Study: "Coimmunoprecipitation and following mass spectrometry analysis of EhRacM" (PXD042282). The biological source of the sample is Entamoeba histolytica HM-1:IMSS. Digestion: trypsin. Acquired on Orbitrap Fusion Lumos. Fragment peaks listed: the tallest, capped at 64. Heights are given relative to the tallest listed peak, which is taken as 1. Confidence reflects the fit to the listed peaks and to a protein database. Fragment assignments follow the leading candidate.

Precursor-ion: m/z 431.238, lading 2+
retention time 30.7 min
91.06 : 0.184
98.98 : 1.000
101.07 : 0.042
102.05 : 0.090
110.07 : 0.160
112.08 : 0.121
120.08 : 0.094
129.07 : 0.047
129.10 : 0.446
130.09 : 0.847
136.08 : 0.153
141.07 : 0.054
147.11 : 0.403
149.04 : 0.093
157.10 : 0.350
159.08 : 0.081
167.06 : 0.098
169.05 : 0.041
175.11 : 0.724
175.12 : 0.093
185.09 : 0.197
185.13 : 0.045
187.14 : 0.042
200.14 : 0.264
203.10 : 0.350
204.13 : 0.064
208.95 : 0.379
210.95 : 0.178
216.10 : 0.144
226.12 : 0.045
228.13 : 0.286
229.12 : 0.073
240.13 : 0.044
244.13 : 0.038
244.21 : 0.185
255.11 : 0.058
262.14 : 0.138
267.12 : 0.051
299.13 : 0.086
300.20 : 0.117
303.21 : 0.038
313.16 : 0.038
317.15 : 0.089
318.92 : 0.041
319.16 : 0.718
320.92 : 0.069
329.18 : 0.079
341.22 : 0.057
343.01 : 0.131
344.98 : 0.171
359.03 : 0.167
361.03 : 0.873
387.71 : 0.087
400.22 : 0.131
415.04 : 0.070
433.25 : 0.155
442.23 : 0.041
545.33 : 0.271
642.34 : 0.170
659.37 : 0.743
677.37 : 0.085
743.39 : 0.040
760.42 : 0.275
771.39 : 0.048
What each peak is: y1-NH3 = 130.09; y6 = 659.37; a2 = 175.11; y3 = 319.16; y1-H2O = 129.10; y1 = 147.11; b2 = 203.10; internal NI = 228.13; y7 = 760.42; y5 = 545.33; internal NI-CO = 200.14; b2-H2O = 185.09; y6-NH3 = 642.34; internal TN = 216.10; y2 = 262.14; b3 = 317.15; b3-H2O = 299.13; internal TNI = 329.18; internal NII = 341.22; y7-NH3 = 743.39; y2-H2O = 244.13
Interpretation: TTNIIGDK
P(correct): 99%
Alternative assignments: none close
Modified residues: none
Chemical formula: C36H64N10O14
Calculated mass: 860.4603 Da
Explained intensity: 51%
Bonds covered: 6 of 7
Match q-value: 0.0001
Protein match: 40S ribosomal protein S3 (EHI_146340, C4LT02)
Taxon: Entamoeba histolytica